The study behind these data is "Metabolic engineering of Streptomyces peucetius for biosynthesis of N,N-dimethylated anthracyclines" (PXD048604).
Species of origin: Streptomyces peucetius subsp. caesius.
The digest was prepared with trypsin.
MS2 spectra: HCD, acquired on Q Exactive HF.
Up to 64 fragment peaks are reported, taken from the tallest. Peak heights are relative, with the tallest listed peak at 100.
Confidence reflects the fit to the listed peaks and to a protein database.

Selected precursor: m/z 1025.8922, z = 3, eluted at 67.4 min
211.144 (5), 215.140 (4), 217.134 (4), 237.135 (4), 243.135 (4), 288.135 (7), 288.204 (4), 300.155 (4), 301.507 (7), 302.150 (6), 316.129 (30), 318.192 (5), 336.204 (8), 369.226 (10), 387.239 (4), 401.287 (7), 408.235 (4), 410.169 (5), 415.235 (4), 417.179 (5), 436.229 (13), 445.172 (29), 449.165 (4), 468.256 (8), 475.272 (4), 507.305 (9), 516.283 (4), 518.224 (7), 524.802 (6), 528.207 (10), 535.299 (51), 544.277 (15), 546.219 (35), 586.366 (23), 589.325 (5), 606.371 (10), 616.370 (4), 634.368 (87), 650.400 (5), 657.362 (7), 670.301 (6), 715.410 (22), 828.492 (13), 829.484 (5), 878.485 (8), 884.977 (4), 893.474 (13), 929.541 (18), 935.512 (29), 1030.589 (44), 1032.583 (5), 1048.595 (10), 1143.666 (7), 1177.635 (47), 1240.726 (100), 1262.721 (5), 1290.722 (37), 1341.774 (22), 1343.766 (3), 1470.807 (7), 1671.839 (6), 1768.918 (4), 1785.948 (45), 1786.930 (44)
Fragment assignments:
ion	m/z
y2	288.204
y3	401.287
y5	586.366
y6	715.410
y7	828.492
y8	929.541
y9	1030.589
y10	1143.666
y11	1240.726
y12	1341.774
y13	1470.807
y15	1785.948
y15++	893.474
b5	436.229
b6	535.299
b7	634.368
b9	878.485
b10	935.512
b10++	468.256
b11	1048.595
b11++	524.802
b12	1177.635
b12++	589.325
b13	1290.722
y15-NH3	1768.918
a5	408.235
a6	507.305
a7	606.371
a13	1262.721
int. IP	211.144
int. IT	215.140
int. VH	237.135
int. LE	243.135
int. PW[+31.9898]-CO	288.135
int. GLE	300.155
int. PFG	302.150
int. PW[+31.9898]	316.129
int. VHV	336.204
int. PFGL	415.235
int. PW[+31.9898]E	445.172
int. W[+31.9898]ET	449.165
int. PFGLE	544.277
int. PW[+31.9898]ET	546.219
int. PFGLEI	657.362
Likeliest peptide: AGAVHVVPFGLEIPW[+31.9898]ETPITTIEGQILR - weak; AGAVHVVPFGLEIPW[+31.9898]ETPITTIEGQLLR - weak
Precursor neutral mass: 3074.655 Da